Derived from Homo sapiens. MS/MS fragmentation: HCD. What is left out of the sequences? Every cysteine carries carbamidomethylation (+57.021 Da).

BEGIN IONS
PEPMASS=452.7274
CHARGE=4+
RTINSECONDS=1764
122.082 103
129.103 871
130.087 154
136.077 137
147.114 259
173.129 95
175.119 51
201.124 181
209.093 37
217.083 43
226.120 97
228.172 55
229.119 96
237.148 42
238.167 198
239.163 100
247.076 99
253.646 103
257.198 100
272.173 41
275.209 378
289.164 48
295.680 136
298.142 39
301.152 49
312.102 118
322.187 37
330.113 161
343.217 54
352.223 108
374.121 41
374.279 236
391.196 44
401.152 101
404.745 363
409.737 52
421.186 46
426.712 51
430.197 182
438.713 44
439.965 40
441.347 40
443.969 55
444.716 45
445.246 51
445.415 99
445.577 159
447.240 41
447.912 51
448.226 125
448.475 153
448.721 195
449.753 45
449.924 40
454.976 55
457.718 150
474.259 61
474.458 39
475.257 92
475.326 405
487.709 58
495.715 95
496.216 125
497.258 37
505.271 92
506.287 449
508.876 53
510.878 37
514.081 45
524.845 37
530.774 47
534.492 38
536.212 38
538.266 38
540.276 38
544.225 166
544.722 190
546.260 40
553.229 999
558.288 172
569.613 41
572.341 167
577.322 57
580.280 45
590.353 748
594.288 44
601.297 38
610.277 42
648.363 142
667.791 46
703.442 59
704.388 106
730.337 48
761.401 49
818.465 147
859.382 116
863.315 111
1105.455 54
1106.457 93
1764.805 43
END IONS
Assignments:
* 147.114 = y1
* 275.209 = y2
* 374.279 = y3
* 475.326 = y4
* 238.167 = y4^2+
* 590.353 = y5
* 295.680 = y5^2+
* 703.442 = y6
* 352.223 = y6^2+
* 818.465 = y7
* 409.737 = y7^2+
* 475.257 = y8^2+
* 601.297 = b5
* 301.152 = b5^2+
* 730.337 = b6
* 859.382 = b7
* 430.197 = b7^2+
* 495.715 = b8^2+
* 1105.455 = b9
* 553.229 = b9^2+
* 129.103 = y1-H2O
* 130.087 = y1-NH3
* 257.198 = y2-H2O
* 572.341 = y5-H2O
* 343.217 = y6-H2O^2+
* 530.774 = y9-H2O^2+
* 226.120 = b2-NH3
* 421.186 = b7-H2O^2+
* 544.225 = b9-H2O^2+
* 544.722 = b9-NH3^2+
* 448.226 = parent-H2O^4+
* 173.129 = int TV-CO
* 201.124 = int TV
* 217.083 = int DT
* 228.172 = int VK
* 229.119 = int DI
* 247.076 = int MD
* 374.121 = int DEE
* 448.475 = parent-H2O^4+ iso1
* 448.721 = parent-H2O^4+ iso2
Best match: NKKDDEEMDIDTVKK, probability 0.99
Theoretical neutral mass: 1806.8669 Da | Precursor mass error: +7.5 ppm | Share of listed intensity explained: 61% | Bonds covered: 10 of 14 | Protein match: Snurportin-1 (SNUPN, O95149) | Precursor neutral mass: 1806.880 Da